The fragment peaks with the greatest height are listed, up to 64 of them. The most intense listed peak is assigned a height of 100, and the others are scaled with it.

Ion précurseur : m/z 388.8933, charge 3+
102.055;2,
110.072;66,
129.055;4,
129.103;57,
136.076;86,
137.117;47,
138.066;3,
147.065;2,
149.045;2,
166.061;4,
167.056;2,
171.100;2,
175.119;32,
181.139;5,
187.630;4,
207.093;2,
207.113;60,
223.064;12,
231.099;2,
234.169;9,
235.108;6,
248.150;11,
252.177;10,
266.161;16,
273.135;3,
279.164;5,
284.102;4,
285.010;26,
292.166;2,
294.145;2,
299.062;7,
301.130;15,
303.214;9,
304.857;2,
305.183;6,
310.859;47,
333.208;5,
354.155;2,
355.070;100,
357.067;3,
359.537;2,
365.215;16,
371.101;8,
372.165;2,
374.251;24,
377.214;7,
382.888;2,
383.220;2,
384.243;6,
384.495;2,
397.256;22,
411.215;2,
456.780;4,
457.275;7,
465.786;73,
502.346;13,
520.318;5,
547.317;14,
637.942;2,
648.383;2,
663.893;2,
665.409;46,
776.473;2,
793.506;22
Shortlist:
1. AYHKYKAKR - 99%
Modified residues: none
Elemental formula: C54H85N17O12
Error: +1.5 ppm
Intensity explained: 62%
Source protein: Large ribosomal subunit protein uL2 (RPL8, P62917)
Organism: Homo sapiens
Measured neutral mass: 1163.658 Da
Matched peaks:
102.055;2 = ?,
110.072;66 = imm H,
129.055;4 = ?,
129.103;57 = ?,
136.076;86 = imm Y,
137.117;47 = ?,
138.066;3 = ?,
147.065;2 = ?,
149.045;2 = ?,
166.061;4 = ?,
167.056;2 = ?,
171.100;2 = ?,
175.119;32 = y1,
181.139;5 = ?,
187.630;4 = y3++,
207.093;2 = ?,
207.113;60 = a2,
223.064;12 = ?,
231.099;2 = ?,
234.169;9 = ?,
235.108;6 = b2,
248.150;11 = ?,
252.177;10 = ?,
266.161;16 = int HK,
273.135;3 = int YH-CO,
279.164;5 = ?,
284.102;4 = ?,
285.010;26 = ?,
292.166;2 = int KY,
294.145;2 = ?,
299.062;7 = ?,
301.130;15 = int YH,
303.214;9 = y2,
304.857;2 = ?,
305.183;6 = ?,
310.859;47 = y7+++,
333.208;5 = y5++,
354.155;2 = b3-H2O,
355.070;100 = ?,
357.067;3 = ?,
359.537;2 = ?,
365.215;16 = y8+++,
371.101;8 = ?,
372.165;2 = b3,
374.251;24 = y3,
377.214;7 = ?,
382.888;2 = precursor-H2O+++,
383.220;2 = precursor-NH3+++,
384.243;6 = ?,
384.495;2 = ?,
397.256;22 = y6++,
411.215;2 = ?,
456.780;4 = ?,
457.275;7 = y7-NH3++,
465.786;73 = y7++,
502.346;13 = y4,
520.318;5 = ?,
547.317;14 = y8++,
637.942;2 = ?,
648.383;2 = y5-NH3,
663.893;2 = ?,
665.409;46 = y5,
776.473;2 = y6-NH3,
793.506;22 = y6

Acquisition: The analysed material came from Homo sapiens. Recorded for this sample: material: cell lysate; method: SILAC, Q Exactive; silac pair: MCF-10A vs MCF-7. Digest: trypsin. The fragmentation method was HCD.